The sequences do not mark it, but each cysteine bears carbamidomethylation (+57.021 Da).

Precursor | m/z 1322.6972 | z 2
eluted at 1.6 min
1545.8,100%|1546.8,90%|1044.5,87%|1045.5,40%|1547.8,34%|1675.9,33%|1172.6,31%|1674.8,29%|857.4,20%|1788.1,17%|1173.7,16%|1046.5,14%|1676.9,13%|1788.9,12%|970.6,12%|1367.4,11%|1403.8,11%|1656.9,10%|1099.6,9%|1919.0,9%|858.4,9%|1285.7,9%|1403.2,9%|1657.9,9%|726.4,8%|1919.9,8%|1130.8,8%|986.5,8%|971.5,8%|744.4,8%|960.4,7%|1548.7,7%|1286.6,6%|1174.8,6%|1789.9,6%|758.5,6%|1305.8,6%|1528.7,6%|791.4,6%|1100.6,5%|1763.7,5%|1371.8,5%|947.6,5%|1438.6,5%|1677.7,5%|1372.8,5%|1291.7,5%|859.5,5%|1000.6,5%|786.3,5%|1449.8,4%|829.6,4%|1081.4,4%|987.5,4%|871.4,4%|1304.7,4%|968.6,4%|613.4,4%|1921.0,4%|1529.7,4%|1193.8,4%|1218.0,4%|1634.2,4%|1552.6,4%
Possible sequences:
- LAAEVLEMIEPYIKPGVTTGELDR (90%)
Mods: none
Molecular formula: C118H194N28O38S
Calculated monoisotopic mass: 2643.3830 Da
Bonds covered: 10 of 23
Order not fixed by the main ion series: L1-E4, V5-E7, P11-Y12, G16-V17, T18-R24
Matched peaks: 726.4: b7, 791.4: y7, 857.4: b8, 858.4: b8 13C, 947.6: y9, 970.6: b9, 971.5: b9 13C, 1044.5: y10, 1045.5: y10 13C, 1099.6: b10, 1100.6: b10 13C, 1130.8: y20++, 1172.6: y11, 1173.7: y11 13C, 1285.7: y12, 1286.6: y12 13C, 1528.7: y14-NH3, 1529.7: y14-NH3 13C, 1545.8: y14, 1546.8: y14 13C, 1656.9: y15-H2O, 1657.9: y15-H2O 13C, 1674.8: y15, 1675.9: y15 13C, 1788.1: y16, 1788.9: y16 13C, 1919.0: y17, 1919.9: y17 13C

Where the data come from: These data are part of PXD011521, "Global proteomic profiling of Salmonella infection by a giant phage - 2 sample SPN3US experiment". For digestion, trypsin was used. Run on LTQ Orbitrap Velos. Expect fragment mass errors of up to 0.5 m/z.